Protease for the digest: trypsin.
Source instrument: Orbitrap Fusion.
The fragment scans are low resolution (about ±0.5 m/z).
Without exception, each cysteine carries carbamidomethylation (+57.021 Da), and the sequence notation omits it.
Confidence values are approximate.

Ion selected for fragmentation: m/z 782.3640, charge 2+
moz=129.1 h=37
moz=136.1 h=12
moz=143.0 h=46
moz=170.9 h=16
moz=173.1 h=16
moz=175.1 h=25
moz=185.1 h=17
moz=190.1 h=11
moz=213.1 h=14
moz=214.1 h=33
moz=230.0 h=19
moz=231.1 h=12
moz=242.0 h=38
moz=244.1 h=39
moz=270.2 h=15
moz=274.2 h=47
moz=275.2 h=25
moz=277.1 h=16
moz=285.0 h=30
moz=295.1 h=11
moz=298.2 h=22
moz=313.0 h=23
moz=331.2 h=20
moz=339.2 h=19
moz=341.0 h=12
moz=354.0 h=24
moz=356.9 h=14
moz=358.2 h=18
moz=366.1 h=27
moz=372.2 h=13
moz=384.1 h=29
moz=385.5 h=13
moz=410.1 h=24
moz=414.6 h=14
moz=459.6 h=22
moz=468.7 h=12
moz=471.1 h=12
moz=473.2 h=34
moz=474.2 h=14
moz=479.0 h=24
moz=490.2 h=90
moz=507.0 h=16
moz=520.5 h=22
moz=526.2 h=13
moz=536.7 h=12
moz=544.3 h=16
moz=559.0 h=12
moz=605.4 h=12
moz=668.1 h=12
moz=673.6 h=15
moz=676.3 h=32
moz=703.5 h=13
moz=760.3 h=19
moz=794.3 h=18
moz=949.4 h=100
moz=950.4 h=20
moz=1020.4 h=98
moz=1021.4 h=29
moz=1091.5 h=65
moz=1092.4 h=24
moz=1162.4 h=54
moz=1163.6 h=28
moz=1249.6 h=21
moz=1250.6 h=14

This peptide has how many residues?
Peptide length = 17 residues.

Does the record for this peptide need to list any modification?
No, there is none to report.

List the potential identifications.
AAATSAAAGESADSEVR
Estimated probability: 99%

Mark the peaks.
b2 143.0, y1 175.1, b3 214.1, y2 274.2, b5-18 384.1, b6 473.2, b6 M+1 474.2, y4 490.2, b7-18 526.2, b7 544.3, y5 605.4, y6 676.3, y9 949.4, y9 M+1 950.4, y10 1020.4, y10 M+1 1021.4, y11 1091.5, y11 M+1 1092.4, y12 1162.4, y12 M+1 1163.6, y13 1249.6, y13 M+1 1250.6

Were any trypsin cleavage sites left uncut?
No missed sites.

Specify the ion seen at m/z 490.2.
The ion y4 gives the peak at m/z 490.2; it corresponds to the last 4 residues (SEVR), charge 1+.

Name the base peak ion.
It is y9 at m/z 949.4: the last 9 residues (GESADSEVR), charge 1+.